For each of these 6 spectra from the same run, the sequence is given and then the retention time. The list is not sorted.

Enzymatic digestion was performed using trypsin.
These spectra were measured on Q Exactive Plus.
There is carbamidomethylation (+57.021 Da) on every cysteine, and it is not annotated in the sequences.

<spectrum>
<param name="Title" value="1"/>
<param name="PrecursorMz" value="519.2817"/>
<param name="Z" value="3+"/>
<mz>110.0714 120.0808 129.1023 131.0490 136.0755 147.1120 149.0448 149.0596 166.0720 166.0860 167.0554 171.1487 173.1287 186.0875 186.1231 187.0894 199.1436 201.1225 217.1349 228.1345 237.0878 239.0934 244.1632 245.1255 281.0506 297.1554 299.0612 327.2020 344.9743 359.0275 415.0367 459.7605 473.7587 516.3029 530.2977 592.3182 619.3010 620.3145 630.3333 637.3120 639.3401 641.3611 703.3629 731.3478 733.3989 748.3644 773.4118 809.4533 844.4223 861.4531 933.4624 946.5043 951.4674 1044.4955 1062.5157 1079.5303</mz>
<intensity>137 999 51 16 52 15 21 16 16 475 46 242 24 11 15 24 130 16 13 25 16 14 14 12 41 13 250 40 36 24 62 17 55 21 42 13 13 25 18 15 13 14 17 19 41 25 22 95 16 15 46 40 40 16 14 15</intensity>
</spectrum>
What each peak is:
| m/z | ion |
|---|---|
| 120.0808 | immonium F |
| 166.0860 | y1 |
| 171.1487 | a2 |
| 110.0714 | immonium H |
| 199.1436 | b2 |
| 809.4533 | b8 |
| 473.7587 | b9++ |
| 530.2977 | b10++ |
| 327.2020 | b3 |
| 946.5043 | b9 |
| 228.1345 | internal VQ |
| 173.1287 | internal SL-CO |
| 630.3333 | b12-H2O++ |
| 201.1225 | internal SL |
| 186.1231 | internal GK |
| 637.3120 | internal PAHLMS |
| 641.3611 | b6 |
| 639.3401 | b12++ |
| 592.3182 | y5-H2O |
| 186.0875 | internal QG |
Best hit: VVQGKEPAHLMSLF (99%)
tR = 117.2 min

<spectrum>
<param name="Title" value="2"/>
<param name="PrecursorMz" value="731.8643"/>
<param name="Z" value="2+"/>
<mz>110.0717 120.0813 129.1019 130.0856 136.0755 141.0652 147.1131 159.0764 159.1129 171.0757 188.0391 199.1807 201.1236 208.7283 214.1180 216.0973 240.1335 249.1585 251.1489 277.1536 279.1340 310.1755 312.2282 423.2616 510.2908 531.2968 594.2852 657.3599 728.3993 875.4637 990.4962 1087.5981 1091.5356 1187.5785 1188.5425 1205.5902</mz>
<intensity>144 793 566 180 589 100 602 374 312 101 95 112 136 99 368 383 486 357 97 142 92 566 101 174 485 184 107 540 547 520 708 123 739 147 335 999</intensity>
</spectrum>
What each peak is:
| m/z | ion |
|---|---|
| 1205.5902 | y10 |
| 120.0813 | immonium F |
| 1091.5356 | y9 |
| 990.4962 | y8 |
| 147.1131 | y1 |
| 136.0755 | immonium Y |
| 129.1019 | y1-H2O |
| 310.1755 | y2 |
| 728.3993 | y6 |
| 657.3599 | y5 |
| 875.4637 | y7 |
| 240.1335 | b3-H2O |
| 510.2908 | y4 |
| 216.0973 | internal NT |
| 159.0764 | b2 |
| 214.1180 | internal VN |
| 249.1585 | internal LY-CO |
| 1188.5425 | y10-NH3 |
| 130.0856 | y1-NH3 |
| 423.2616 | y3 |
| 1187.5785 | y10-H2O |
| 277.1536 | internal LY |
| 201.1236 | internal SL |
| 594.2852 | y10-H2O++ |
| 141.0652 | b2-H2O |
Best hit: ASVNTDFAFSLYK (99%)
tR = 124.5 min

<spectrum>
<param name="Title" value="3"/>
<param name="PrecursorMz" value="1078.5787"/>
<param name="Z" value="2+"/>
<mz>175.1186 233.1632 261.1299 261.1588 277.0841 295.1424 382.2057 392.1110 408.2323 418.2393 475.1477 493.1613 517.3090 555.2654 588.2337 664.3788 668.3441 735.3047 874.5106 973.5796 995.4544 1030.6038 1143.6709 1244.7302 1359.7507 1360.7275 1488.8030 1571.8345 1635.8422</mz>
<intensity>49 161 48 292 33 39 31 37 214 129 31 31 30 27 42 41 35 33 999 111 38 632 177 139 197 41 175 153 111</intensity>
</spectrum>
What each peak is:
| m/z | ion |
|---|---|
| 874.5106 | y8 |
| 1030.6038 | y10 |
| 261.1588 | b2 |
| 408.2323 | b3 |
| 1359.7507 | y13 |
| 1143.6709 | y11 |
| 1488.8030 | y14 |
| 233.1632 | a2 |
| 1571.8345 | y15-CH4SO |
| 1244.7302 | y12 |
| 418.2393 | y4 |
| 973.5796 | y9 |
| 1635.8422 | y15 |
| 175.1186 | y1 |
| 664.3788 | y6 |
| 295.1424 | internal FF |
| 995.4544 | b8-H2O |
| 392.1110 | internal M[Oxidation]ED |
| 668.3441 | b5 |
| 277.0841 | internal M[Oxidation]E |
| 493.1613 | internal M[Oxidation]EDT |
| 517.3090 | y5 |
| 555.2654 | internal FFIM[Oxidation] |
Best hit: LFFIM[Oxidation]EDTIGVPLFVGSVR (99%)
tR = 164.0 min

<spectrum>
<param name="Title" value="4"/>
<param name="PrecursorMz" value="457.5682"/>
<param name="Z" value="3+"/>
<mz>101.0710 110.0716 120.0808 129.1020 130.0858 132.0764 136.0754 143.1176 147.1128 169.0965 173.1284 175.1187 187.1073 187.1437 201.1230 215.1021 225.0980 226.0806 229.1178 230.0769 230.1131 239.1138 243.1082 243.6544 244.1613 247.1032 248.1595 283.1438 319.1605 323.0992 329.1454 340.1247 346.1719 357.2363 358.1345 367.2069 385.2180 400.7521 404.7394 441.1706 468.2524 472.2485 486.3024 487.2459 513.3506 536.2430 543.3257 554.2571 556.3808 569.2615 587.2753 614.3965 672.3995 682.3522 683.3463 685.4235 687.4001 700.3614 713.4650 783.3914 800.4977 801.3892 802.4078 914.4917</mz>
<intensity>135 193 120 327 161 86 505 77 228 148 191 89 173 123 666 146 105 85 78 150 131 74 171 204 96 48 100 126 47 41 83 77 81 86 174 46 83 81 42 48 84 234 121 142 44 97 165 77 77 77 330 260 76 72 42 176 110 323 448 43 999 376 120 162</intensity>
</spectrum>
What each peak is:
| m/z | ion |
|---|---|
| 587.2753 | y5 |
| 129.1020 | y1-H2O |
| 700.3614 | y6 |
| 472.2485 | y4 |
| 147.1128 | y1 |
| 110.0716 | immonium H |
| 358.1345 | internal N[Deamidated]NQ |
| 187.1073 | a2 |
| 914.4917 | y8 |
| 130.0858 | y1-NH3 |
| 215.1021 | b2 |
| 101.0710 | immonium Q |
| 248.1595 | y2 |
| 385.2180 | y3 |
| 329.1454 | b3 |
| 569.2615 | y5-H2O |
| 340.1247 | internal DSH |
| 682.3522 | y6-H2O |
| 441.1706 | internal DSHT |
| 367.2069 | y3-H2O |
| 783.3914 | y7-H2O |
Best hit: VN[Deamidated]NQLTLDSHTK (95%)
tR = 45.7 min

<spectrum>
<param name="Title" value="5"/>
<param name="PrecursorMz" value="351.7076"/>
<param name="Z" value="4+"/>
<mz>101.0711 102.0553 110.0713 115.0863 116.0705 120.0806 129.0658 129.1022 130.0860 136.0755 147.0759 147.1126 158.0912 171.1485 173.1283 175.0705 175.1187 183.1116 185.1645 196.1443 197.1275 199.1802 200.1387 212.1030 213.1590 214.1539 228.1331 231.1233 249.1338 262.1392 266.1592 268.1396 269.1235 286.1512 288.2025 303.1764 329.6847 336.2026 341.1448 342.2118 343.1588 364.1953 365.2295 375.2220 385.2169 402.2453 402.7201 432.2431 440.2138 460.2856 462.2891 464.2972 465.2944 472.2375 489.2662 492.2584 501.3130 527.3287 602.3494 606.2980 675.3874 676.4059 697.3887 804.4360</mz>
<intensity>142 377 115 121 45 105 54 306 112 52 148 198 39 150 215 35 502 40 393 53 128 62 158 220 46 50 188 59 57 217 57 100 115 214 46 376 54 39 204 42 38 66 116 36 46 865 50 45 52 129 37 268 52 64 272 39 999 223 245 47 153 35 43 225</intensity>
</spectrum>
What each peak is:
| m/z | ion |
|---|---|
| 501.3130 | y4 |
| 402.2453 | y3 |
| 175.1187 | y1 |
| 102.0553 | immonium E |
| 303.1764 | y2 |
| 464.2972 | b4 |
| 804.4360 | b7 |
| 212.1030 | internal PN |
| 286.1512 | y2-NH3 |
| 341.1448 | internal PNE |
| 228.1331 | internal VQ |
| 200.1387 | internal VQ-CO |
| 675.3874 | b6 |
| 101.0711 | immonium Q |
| 197.1275 | internal VP |
| 365.2295 | b3 |
| 110.0713 | immonium H |
| 266.1592 | b2 |
| 249.1338 | b2-NH3 |
| 329.6847 | b6-NH3++ |
| 440.2138 | internal VPNE |
| 402.7201 | b7++ |
| 385.2169 | y3-NH3 |
| 158.0912 | y1-NH3 |
| 336.2026 | internal HVV |
| 343.1588 | internal NEV |
Best hit: KHVVPNEVVVQR (99%)
tR = 42.0 min

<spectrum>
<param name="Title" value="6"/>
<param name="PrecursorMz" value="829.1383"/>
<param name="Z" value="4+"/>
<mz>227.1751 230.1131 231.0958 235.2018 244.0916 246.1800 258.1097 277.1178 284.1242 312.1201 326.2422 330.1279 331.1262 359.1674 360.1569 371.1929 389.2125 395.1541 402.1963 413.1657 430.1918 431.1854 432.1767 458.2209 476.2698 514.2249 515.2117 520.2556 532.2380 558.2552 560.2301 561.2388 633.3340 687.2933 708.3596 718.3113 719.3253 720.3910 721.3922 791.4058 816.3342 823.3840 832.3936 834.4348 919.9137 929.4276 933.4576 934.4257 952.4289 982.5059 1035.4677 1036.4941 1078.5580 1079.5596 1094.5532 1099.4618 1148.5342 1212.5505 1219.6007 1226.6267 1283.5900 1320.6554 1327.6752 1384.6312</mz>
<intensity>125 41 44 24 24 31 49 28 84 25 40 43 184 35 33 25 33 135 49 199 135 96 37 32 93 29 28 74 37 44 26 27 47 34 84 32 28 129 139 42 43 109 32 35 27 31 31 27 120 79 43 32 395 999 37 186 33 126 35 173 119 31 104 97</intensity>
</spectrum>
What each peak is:
| m/z | ion |
|---|---|
| 413.1657 | b4-NH3 |
| 1099.4618 | y9 |
| 331.1262 | b3 |
| 430.1918 | b4 |
| 1212.5505 | y10 |
| 952.4289 | y8 |
| 1283.5900 | y11 |
| 823.3840 | y7 |
| 1384.6312 | y12 |
| 431.1854 | internal QSSQ |
| 476.2698 | y4 |
| 708.3596 | y6 |
| 402.1963 | a4 |
| 558.2552 | b5 |
| 816.3342 | b7 |
| 1035.4677 | y9-CH4SO |
| 687.2933 | b6 |
| 458.2209 | internal ELQS |
| 929.4276 | b8 |
| 246.1800 | y2 |
| 919.9137 | y16-NH3++ |
| 934.4257 | y8-H2O |
| 371.1929 | internal ELQ |
Best hit: SDQVQEELQSSQVTQELTALM[Oxidation]EDTMTEVK (99%)
tR = 156.4 min